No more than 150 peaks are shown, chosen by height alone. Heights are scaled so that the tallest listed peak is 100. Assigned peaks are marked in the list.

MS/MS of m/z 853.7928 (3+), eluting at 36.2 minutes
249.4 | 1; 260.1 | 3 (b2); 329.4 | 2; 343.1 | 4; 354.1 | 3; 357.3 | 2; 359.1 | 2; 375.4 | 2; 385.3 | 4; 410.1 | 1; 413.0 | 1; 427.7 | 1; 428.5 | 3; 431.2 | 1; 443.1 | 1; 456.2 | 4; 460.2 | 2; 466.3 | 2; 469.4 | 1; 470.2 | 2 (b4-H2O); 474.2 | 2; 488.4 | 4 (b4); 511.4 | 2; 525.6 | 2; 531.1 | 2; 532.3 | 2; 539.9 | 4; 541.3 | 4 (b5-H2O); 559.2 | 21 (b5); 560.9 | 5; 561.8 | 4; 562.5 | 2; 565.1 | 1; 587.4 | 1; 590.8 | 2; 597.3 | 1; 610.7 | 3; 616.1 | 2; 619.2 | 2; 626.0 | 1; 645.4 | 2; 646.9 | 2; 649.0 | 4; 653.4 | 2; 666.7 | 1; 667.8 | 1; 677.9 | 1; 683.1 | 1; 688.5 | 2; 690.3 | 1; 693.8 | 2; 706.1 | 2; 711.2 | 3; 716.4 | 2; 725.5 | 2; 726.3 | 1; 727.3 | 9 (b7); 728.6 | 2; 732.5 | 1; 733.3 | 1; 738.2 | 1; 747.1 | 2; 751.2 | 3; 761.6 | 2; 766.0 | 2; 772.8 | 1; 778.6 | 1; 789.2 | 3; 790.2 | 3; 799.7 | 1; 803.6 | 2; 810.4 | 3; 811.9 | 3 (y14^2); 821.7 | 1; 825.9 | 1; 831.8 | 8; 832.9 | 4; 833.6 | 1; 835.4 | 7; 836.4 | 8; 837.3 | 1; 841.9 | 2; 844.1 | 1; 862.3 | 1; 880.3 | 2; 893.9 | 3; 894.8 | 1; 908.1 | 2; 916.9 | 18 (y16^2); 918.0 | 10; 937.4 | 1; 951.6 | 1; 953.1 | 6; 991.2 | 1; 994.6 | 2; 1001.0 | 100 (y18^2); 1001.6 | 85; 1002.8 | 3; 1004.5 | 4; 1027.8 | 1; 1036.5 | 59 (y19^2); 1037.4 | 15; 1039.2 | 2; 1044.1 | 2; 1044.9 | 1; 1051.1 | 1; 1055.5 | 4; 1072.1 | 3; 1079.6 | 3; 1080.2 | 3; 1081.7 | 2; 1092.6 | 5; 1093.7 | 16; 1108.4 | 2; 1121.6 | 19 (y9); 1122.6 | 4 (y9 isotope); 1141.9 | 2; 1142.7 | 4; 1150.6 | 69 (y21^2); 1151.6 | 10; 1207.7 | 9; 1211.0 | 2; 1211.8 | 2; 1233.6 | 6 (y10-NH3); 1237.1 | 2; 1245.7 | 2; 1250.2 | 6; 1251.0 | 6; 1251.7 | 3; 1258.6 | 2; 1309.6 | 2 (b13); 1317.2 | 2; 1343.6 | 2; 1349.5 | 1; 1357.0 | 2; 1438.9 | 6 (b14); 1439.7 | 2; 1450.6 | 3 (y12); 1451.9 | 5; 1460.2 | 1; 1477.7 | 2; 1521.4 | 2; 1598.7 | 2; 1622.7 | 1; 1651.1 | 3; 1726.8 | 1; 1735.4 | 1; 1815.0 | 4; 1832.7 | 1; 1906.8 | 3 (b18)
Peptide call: MKDIAPAPLTATVEPEELLHQQK - 0.99
Modifications: none | Molecular formula: C113H187N29O36S | Error: +5.9 ppm | Bond coverage: 9 of 22 | Stretches of unproven order: M1-K2, D3-I4, P6-A7, P8-L9, T10-A11, T12-V13, P15-L18, L19-K23

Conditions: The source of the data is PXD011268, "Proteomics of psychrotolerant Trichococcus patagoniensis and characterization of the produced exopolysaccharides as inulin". The analysed material came from Trichococcus patagoniensis. Sample conditions: strain: DSM 18806T; material: cells; treatment: growth at 30 °C; extract: French press lysate, in-gel tryptic digest; fraction: gel slice d. Peptides were produced with trypsin as the protease. Fragmentation by CID; spectra measured on LTQ Orbitrap. Fragments were measured at unit resolution, so match them within 0.5 m/z.